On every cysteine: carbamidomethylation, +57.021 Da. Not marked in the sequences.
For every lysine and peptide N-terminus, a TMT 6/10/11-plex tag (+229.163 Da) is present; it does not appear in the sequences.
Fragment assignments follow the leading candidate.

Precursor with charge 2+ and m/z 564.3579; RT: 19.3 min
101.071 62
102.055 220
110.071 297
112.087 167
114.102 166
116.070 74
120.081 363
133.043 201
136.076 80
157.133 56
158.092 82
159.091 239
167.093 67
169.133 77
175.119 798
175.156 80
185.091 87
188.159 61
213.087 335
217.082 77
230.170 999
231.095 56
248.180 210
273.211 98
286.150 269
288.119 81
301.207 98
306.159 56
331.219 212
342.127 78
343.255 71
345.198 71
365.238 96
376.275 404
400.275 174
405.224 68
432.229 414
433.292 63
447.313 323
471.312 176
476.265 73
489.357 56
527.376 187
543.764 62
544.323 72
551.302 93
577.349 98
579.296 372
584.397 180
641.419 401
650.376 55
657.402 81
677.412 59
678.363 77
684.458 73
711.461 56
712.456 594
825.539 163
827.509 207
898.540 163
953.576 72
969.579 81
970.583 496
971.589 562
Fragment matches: 175.12 is y1 +R; 544.32 is y5; 657.40 is y6 +I; 827.51 is y8 +GL; 301.21 is b1 +A; 471.31 is b3 +GL; 584.40 is b4 +I; 641.42 is b5 +G; 712.46 is b6 +A; 825.54 is b7 +I; 158.09 is y1-NH3; 286.15 is y2-NH3; 273.21 is a1; 684.46 is a6; 101.07 is immonium Q; 112.09 is immonium R-NH3; 230.17 is tag ion
Proposed peptides:
1) AGLIGAIQR (0.99)
Modified residues: only the fixed ones
Monoisotopic mass: 1126.7025 Da
Matched intensity: 38%
Backbone bonds with an ion: 7 of 8
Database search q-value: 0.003
Protein's organism: Qipengyuania flava
Specificity: one end was not made by the enzyme
Order not shown by the fragments: G2-L3

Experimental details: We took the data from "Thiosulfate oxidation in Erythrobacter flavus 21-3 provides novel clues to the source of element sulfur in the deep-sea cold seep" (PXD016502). Origin (species): Qipengyuania flava. Recorded for this sample: strain: 21-3; genome: CP032228; material: cells; genotype: wild type; medium: 2216E marine broth in artificial seawater. Proteins were digested with trypsin. The spectra come from Q Exactive Plus, and fragmentation was by HCD.